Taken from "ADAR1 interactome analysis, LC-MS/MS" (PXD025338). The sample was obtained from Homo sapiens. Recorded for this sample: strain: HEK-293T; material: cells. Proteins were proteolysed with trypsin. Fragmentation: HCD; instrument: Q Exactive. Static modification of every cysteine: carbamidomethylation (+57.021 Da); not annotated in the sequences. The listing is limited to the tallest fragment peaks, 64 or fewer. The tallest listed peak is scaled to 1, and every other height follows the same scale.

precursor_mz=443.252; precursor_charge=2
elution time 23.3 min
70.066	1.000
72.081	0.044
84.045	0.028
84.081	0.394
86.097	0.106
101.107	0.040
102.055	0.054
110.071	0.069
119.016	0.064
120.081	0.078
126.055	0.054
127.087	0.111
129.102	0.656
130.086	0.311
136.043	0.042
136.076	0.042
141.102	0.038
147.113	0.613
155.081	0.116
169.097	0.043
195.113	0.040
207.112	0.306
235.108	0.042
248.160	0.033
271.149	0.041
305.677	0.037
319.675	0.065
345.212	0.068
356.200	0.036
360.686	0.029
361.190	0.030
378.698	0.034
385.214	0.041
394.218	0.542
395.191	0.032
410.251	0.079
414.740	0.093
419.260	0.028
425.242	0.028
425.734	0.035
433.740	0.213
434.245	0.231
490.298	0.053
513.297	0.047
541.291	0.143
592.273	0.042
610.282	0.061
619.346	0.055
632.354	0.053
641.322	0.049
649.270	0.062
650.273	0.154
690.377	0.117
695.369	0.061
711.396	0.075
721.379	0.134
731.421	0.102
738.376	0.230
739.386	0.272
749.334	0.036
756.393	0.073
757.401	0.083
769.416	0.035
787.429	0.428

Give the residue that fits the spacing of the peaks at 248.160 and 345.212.
Gap 97.052: proline (P), residue mass 97.053.

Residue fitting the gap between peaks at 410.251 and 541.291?
With a residue mass of 131.040, methionine (M) matches the gap of 131.040.

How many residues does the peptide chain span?
8 amino acid residues.

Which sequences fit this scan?
GPVRMPTK
ID confidence: 0.99
Next best: nothing close

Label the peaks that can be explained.
70.07 is imm P | 129.10 is y1-H2O | 147.11 is y1 | 84.08 is imm K-NH3 | 130.09 is y1-NH3 | 739.39 is b7 | 434.25 is precursor-H2O 2+ | 541.29 is b5 | 721.38 is b7-H2O | 155.08 is b2 | 127.09 is a2 | 731.42 is y6 | 414.74 is y7 2+ | 410.25 is b4 | 711.40 is a7 | 345.21 is y3 | 319.68 is b6 2+ | 632.35 is y5 | 513.30 is a5 | 72.08 is imm V | 271.15 is b5 2+ | 101.11 is imm K | 248.16 is y2 | 361.19 is b7-H2O 2+